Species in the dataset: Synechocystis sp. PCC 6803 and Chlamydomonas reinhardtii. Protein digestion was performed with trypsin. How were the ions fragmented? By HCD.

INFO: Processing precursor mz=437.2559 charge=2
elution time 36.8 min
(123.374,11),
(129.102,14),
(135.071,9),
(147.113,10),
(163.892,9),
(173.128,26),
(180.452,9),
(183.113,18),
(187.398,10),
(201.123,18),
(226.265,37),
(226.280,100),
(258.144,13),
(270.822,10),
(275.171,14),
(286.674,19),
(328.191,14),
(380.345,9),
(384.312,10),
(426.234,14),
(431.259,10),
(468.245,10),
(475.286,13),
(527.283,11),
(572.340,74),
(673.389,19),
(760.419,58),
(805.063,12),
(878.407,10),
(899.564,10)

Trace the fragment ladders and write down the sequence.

From precursor m/z 437.2559 and charge 2+, the neutral mass comes to 872.497 Da.

y series (read from the C-terminus; start 19.018, water plus a proton):
y1 147.113: +128.095 = K
y2 275.171: +128.058 = Q
y4 475.286: +200.115 = a gap (could be L/I + S, or T + V, in either order)
y5 572.340: +97.054 = P
y6 673.389: +101.049 = T
y7 760.419: +87.030 = S
Spacing between the final y ion and MH+: 113.09 = L/I

Result: LSTP[200.115 Da]QK, incomplete where a mass is shown. Read L as L or I.

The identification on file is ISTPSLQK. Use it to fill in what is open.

200.115 = SL (calculated 200.116)
The whole peptide comes to 872.497 Da, against 872.497 measured.

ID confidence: firm
Ion assignments:
129.102  y1-H2O
147.113  y1
173.128  a2
183.113  b2-H2O
201.123  b2
258.144  y2-NH3
275.171  y2
286.674  y5^2
328.191  y6-H2O^2
426.234  internal PSLQ
468.245  b5-H2O
475.286  y4
572.340  y5
673.389  y6
760.419  y7